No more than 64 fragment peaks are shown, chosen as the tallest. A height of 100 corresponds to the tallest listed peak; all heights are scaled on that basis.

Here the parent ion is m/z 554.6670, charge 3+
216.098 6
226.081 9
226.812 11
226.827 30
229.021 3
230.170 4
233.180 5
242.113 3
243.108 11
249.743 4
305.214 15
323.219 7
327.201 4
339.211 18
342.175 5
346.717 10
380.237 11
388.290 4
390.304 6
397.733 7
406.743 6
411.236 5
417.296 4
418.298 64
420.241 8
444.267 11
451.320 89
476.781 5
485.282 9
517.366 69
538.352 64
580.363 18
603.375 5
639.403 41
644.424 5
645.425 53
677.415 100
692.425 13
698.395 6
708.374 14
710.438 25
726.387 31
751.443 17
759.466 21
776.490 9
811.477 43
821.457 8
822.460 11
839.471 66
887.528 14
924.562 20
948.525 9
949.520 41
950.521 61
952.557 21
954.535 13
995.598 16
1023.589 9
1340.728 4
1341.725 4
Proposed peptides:
1. NTIRPGSLLATSK[TMTpro], 0.99
Modified residues: a TMTpro tag on K13
Molecular formula: C66[13C]7H129N19[15N]2O22
Precursor error: -0.3 ppm
Cleavages seen: 8 of 12
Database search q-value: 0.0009
Observed mass: 1660.979 Da
Order not fixed by the main ion series: N1-T2, I3-R4, P5-S7
Assignments:
* 216.10 = b2
* 242.11 = internal PGS
* 305.21 = whole tag
* 346.72 = y4-H2O++
* 411.24 = b8-H2O++
* 420.24 = b8++
* 451.32 = y1
* 476.78 = b9++
* 485.28 = b4
* 538.35 = y2
* 639.40 = y3
* 692.43 = y4-H2O
* 698.40 = a7
* 708.37 = b7-H2O
* 710.44 = y4
* 726.39 = b7
* 811.48 = a8
* 821.46 = b8-H2O
* 839.47 = b8
* 924.56 = a9
* 952.56 = b9
* 995.60 = a10
* 1023.59 = b10

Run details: Proteolysis: trypsin. Mass spectrometer: Orbitrap Fusion Lumos.